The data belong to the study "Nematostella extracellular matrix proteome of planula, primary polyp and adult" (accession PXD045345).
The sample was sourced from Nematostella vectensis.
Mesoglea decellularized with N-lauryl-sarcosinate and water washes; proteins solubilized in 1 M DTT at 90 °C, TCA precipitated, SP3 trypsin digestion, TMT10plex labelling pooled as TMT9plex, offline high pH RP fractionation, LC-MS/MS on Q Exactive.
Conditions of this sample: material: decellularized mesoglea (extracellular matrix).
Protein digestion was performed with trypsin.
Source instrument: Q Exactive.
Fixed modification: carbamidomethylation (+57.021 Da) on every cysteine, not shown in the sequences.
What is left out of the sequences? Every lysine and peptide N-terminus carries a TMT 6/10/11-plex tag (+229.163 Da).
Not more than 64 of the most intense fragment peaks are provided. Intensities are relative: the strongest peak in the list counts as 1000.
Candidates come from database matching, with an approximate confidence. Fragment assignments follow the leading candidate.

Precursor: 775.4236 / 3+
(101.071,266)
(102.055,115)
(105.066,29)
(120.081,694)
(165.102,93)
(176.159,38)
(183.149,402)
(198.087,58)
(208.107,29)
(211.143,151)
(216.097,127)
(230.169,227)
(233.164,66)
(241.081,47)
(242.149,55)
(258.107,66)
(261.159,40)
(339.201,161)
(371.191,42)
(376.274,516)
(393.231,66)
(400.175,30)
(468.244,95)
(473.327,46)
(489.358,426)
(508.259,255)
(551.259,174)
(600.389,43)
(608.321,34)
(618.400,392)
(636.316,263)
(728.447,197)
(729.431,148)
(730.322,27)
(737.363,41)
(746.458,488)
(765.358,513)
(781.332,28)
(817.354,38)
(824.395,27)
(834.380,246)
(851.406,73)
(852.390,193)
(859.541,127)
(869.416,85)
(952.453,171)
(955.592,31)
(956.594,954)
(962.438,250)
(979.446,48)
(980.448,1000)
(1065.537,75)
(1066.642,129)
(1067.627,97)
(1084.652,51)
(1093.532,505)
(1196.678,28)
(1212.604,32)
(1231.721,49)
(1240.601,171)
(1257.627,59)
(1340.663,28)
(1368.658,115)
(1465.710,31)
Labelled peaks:
376.27 y1
489.36 y2
618.40 y3
746.46 y4
859.54 y5
956.59 y6
1084.65 y7
1231.72 y8
393.23 b1
508.26 b2
636.32 b3
765.36 b4
852.39 b5
980.45 b6
1093.53 b7
1240.60 b8
1368.66 b9
1465.71 b10
600.39 y3-H2O
728.45 y4-H2O
729.43 y4-NH3
1066.64 y7-H2O
1067.63 y7-NH3
834.38 b5-H2O
962.44 b6-H2O
608.32 a3
737.36 a4
824.40 a5
952.45 a6
1065.54 a7
1212.60 a8
1340.66 a9
183.15 int. PI-CO
198.09 int. SQ-H2O
211.14 int. PI
216.10 int. SQ
233.16 int. IF-CO
242.15 int. QI
258.11 int. QE
261.16 int. IF
339.20 int. QPI
371.19 int. IQE
468.24 int. PIQE
101.07 immonium Q
102.06 immonium E
120.08 immonium F
230.17 cleaved tag
Candidates:
1. YDQESQIFQPIQELK 99%
Modifications: only the fixed ones
Molecular formula: C100[13C]8H168N22[15N]2O32
Mass error: +1.0 ppm
Share of listed intensity explained: 92%
Observed mass: 2323.249 Da